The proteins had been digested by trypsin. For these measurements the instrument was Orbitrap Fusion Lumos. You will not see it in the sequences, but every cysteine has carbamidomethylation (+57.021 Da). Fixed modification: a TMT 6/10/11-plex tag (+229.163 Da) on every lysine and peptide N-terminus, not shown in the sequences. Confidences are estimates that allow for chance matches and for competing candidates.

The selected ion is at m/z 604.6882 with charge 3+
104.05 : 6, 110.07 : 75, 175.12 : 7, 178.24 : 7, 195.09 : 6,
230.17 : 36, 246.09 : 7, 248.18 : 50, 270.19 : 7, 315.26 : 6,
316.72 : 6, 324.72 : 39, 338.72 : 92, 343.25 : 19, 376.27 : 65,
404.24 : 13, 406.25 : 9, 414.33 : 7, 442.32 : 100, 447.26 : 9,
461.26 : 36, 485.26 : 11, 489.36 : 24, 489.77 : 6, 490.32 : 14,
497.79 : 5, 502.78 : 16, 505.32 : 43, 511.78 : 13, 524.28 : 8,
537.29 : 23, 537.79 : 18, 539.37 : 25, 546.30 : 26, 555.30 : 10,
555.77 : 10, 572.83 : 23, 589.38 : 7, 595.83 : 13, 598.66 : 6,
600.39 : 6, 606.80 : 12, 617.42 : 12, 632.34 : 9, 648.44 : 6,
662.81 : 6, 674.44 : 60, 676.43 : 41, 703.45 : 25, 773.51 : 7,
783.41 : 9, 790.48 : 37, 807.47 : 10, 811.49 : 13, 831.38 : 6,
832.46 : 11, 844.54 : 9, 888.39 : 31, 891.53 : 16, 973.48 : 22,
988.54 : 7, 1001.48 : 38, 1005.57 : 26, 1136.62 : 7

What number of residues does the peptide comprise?
Residues: 12.

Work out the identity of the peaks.
376.27 = y1 +K, 505.32 = y2 +E, 703.45 = y4 +VV, 790.48 = y5 +S, 891.53 = y6 +T, 1005.57 = y7 +N, 1136.62 = y8 +M, 343.25 = b1 +L, 442.32 = b2 +V, 539.37 = b3 +P, 676.43 = b4 +H, 338.72 = b4^2, 807.47 = b5 +M, 404.24 = b5^2, 461.26 = b6^2 +N, 511.78 = b7^2 +T, 555.30 = b8^2 +S, 988.54 = y7-17, 502.78 = b7-18^2, 546.30 = b8-18^2, 595.83 = b9-18^2, 315.26 = a1, 414.33 = a2, 648.44 = a4, 246.09 = internal MN, 104.05 = imm. M, 110.07 = imm. H, 230.17 = cleaved tag

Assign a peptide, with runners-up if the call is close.
#1 LVPHMNTSVVEK, 99%

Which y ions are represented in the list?
y1, y2, y4, y5, y6, y7 and y8.

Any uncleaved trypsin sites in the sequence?
Zero missed sites.